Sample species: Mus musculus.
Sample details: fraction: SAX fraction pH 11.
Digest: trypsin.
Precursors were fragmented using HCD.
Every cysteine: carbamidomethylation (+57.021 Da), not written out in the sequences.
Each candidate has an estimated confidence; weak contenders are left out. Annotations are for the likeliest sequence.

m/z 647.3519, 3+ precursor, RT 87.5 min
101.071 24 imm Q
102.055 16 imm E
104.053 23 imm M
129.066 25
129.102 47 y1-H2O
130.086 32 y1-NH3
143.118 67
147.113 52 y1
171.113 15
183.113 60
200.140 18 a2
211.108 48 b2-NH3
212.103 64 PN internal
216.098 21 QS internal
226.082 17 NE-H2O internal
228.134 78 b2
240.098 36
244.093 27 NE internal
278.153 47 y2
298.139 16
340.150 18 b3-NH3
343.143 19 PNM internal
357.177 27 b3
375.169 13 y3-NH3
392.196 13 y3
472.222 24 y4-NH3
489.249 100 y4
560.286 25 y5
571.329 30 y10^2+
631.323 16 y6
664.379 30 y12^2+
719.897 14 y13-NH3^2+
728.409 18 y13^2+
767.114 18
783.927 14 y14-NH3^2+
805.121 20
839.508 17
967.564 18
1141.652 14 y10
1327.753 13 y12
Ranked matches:
#1 LNEQQSVLQRIAAPNMK (prob. 99%)
Modifications: none | Theoretical neutral mass: 1939.0309 Da | Mass error: +1.5 ppm | Cleavages seen: 11 of 16 | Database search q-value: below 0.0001 | Protein match: Structural maintenance of chromosomes protein 1A (Smc1a, Q9CU62) | Position in protein: 1010-1026 | Protein's organism: Mus musculus | Measured neutral mass: 1939.034 Da | Order not shown by the fragments: L1-N2, S6-V7, L8-I11